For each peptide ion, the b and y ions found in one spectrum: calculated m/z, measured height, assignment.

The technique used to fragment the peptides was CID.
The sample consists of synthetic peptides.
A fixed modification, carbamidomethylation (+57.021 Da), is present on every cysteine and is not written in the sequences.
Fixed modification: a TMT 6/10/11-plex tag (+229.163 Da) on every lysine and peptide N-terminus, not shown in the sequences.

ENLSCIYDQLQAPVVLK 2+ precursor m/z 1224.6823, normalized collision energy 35
359.2128 [3] <b1>
376.2757 [16] <y1>
473.2557 [10] <b2>
489.3598 [25] <y2>
586.3398 [14] <b3>
588.4282 [26] <y3>
670.4109 [3] <y10++>
673.3718 [14] <b4>
687.4966 [3] <y4>
784.5494 [100] <y5>
833.4025 [39] <b5>
855.5865 [54] <y6>
946.4865 [37] <b6>
983.6451 [23] <y7>
1096.7291 [22] <y8>
1109.5498 [29] <b7>
1224.5768 [27] <b8>
1339.8147 [20] <y10>
1352.6354 [32] <b9>
1465.7195 [33] <b10>
1502.8781 [27] <y11>
1593.7781 [45] <b11>
1615.9620 [7] <y12>
1664.8152 [60] <b12>
1761.8679 [1] <b13>
1775.9927 [5] <y13>
1860.9363 [10] <b14>
1863.0248 [8] <y14>
1960.0048 [8] <b15>
1976.1088 [2] <y15>

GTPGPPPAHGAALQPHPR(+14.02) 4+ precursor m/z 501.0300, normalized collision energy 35
189.1346 [4] <y1>
212.1268 [3] <y3++>
260.6532 [17] <y4++>
286.1874 [17] <y2>
287.1917 [4] <b1>
366.5370 [18] <y10+++>
381.2245 [2] <y6++>
388.2393 [10] <b2>
390.2160 [1] <y11+++>
416.7430 [2] <y7++>
422.5669 [4] <y12+++>
423.2463 [7] <y3>
452.2616 [7] <y8++>
454.9178 [18] <y13+++>
480.7723 [12] <y9++>
485.2921 [9] <b3>
487.2687 [41] <y14+++>
520.2990 [93] <y4>
521.2876 [44] <b9++>
538.6268 [5] <y16+++>
542.3136 [88] <b4>
549.7983 [18] <b10++>
572.6442 [12] <b16+++>
585.3169 [18] <b11++>
620.8354 [46] <b12++>
633.3467 [57] <y12++>
639.3663 [4] <b5>
648.3576 [6] <y5>
677.3774 [58] <b13++>
681.8731 [100] <y13++>
730.3995 [7] <y14++>
741.4067 [37] <b14++>
758.9102 [3] <y15++>
761.4417 [2] <y6>
832.4788 [2] <y7>
903.5159 [1] <y8>
904.5090 [6] <b8>
906.9890 [1] <b17++>
960.5374 [2] <y9>

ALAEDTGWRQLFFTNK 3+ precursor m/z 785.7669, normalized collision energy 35
301.2073 [3] <b1>
376.2757 [2] <y1>
414.2914 [4] <b2>
485.3285 [3] <b3>
490.3187 [3] <y2>
591.3663 [4] <y3>
614.3711 [5] <b4>
615.3275 [6] <b9++>
679.3568 [2] <b10++>
729.3980 [41] <b5>
735.8987 [3] <b11++>
738.4348 [6] <y4>
763.4275 [4] <y10++>
809.4330 [1] <b12++>
813.9514 [100] <y11++>
830.4457 [1] <b6>
871.4648 [6] <y12++>
882.9672 [2] <b13++>
885.5032 [5] <y5>
887.4672 [3] <b7>
933.4910 [1] <b14++>
935.9861 [3] <y13++>
971.5046 [5] <y14++>
990.5125 [1] <b15++>
998.5872 [2] <y6>
1028.0466 [9] <y15++>
1073.5465 [2] <b8>
1126.6458 [3] <y7>
1470.7903 [1] <b11>

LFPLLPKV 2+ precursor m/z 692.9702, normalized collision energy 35
343.2543 [39] <b1>
475.3441 [2] <y2>
490.3227 [68] <b2>
521.8467 [7] <y7++>
572.3969 [81] <y3>
587.3754 [3] <b3>
634.4308 [21] <b7++>
685.4810 [11] <y4>
700.4595 [13] <b4>
798.5651 [5] <y5>
813.5436 [38] <b5>
895.6178 [100] <y6>
1042.6863 [45] <y7>

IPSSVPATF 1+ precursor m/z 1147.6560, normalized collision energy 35
343.2543 [12] <b1>
435.2238 [18] <y4>
527.3391 [5] <b3>
614.3711 [37] <b4>
713.4395 [100] <b5>
805.4091 [45] <y8>
810.4922 [1] <b6>
881.5294 [12] <b7>
982.5771 [25] <b8>

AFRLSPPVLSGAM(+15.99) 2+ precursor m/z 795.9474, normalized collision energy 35
494.2279 [4] <y5>
499.8029 [4] <b7++>
549.3371 [8] <b8++>
593.2963 [4] <y6>
604.3768 [4] <b3>
605.8791 [15] <b9++>
649.3951 [19] <b10++>
677.9059 [35] <b11++>
713.4244 [100] <b12++>
717.4609 [4] <b4>
804.4929 [19] <b5>
1097.6669 [15] <b8>
1210.7510 [19] <b9>
1297.7830 [8] <b10>
1425.8416 [4] <b12>

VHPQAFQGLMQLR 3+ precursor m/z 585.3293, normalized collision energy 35
288.2030 [2] <y2>
329.2386 [8] <b1>
330.6967 [2] <y5++>
346.2081 [21] <b4++>
381.7266 [36] <b5++>
416.2616 [6] <y3>
423.2367 [1] <y7++>
455.2608 [15] <b6++>
466.2975 [71] <b2>
496.7709 [2] <y8++>
519.2901 [17] <b7++>
547.3021 [22] <y4>
563.3503 [6] <b3>
596.3188 [3] <y10++>
604.3429 [4] <b9++>
644.8452 [100] <y11++>
660.3862 [6] <y5>
669.8632 [2] <b10++>
691.4089 [4] <b4>
717.4076 [35] <y6>
733.8924 [6] <b11++>
762.4460 [6] <b5>
790.4344 [6] <b12++>
845.4662 [18] <y7>
909.5144 [3] <b6>
992.5346 [11] <y8>
1063.5717 [14] <y9>

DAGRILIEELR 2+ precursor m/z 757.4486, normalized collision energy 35
288.2030 [20] <y2>
345.1971 [11] <b1>
416.2343 [2] <b2>
417.2456 [8] <y3>
473.2557 [1] <b3>
521.3244 [1] <y8++>
546.2882 [1] <y4>
549.8351 [4] <y9++>
585.3537 [100] <y10++>
613.8508 [7] <b9++>
629.3568 [4] <b4>
659.3723 [5] <y5>
670.3928 [8] <b10++>
742.4409 [9] <b5>
772.4564 [5] <y6>
855.5250 [6] <b6>
885.5404 [6] <y7>
968.6090 [2] <b7>
1041.6415 [6] <y8>
1097.6516 [9] <b8>
1098.6630 [4] <y9>
1169.7001 [7] <y10>
1226.6942 [27] <b9>
1339.7783 [8] <b10>

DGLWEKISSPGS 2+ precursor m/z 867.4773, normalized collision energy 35
260.1241 [2] <y3>
345.1971 [16] <b1>
347.1561 [2] <y4>
402.2186 [6] <b2>
515.3027 [13] <b3>
594.3448 [33] <b6++>
650.8869 [45] <b7++>
694.4030 [55] <b8++>
695.3824 [3] <y11++>
701.3820 [10] <b4>
737.9189 [100] <b9++>
786.4453 [8] <b10++>
814.9561 [34] <b11++>
830.4246 [26] <b5>
904.5301 [17] <y7>
1033.5728 [11] <y8>
1187.6825 [7] <b6>
1219.6520 [12] <y9>
1300.7666 [6] <b7>
1332.7361 [2] <y10>
1387.7986 [4] <b8>
1389.7576 [16] <y11>
1474.8306 [5] <b9>